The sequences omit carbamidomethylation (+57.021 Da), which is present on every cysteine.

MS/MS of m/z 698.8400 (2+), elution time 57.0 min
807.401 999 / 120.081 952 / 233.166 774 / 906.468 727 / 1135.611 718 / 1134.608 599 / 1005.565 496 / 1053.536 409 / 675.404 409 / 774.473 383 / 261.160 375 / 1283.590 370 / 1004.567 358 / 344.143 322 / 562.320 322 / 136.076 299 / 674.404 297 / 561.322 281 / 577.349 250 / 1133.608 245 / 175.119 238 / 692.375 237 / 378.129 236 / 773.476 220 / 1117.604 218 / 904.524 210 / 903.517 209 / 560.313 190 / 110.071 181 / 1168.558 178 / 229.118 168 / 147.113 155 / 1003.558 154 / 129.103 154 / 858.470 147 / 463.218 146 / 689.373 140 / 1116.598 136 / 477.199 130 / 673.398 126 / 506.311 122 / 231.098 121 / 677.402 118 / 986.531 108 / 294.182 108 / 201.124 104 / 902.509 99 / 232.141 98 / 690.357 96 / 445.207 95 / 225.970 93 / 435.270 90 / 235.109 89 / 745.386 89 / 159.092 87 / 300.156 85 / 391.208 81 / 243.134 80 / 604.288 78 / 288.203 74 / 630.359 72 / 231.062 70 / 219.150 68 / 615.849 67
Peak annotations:
  175.119 y1
  288.203 y2
  435.270 y3
  506.311 y4
  577.349 y5
  692.375 y6
  807.401 y7
  906.468 y8
  1053.536 y9
  1168.558 y10
  1283.590 y11
  229.118 b2
  344.143 b3
  560.313 y5-NH3
  201.124 a2
  378.129 internal N(+0.98)DF
  477.199 internal N(+0.98)DFV
  120.081 imm F
Assignment: LN(+0.98)DFVDDAAFIR - 0.99
Formula: C63H93N15O21; Theoretical neutral mass: 1395.6670 Da; Matched intensity: 38%; Backbone bonds with an ion: 11 of 11; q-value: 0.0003

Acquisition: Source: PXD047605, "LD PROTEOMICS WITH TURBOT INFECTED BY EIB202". Source species: Scophthalmus maximus. Sample conditions: material: liver lipid droplets; time: 48 hours post-injection; treatment: PBS injection (control). The peptides result from digestion with trypsin. Tandem mass spectra were obtained on Q Exactive HF by means of HCD fragmentation.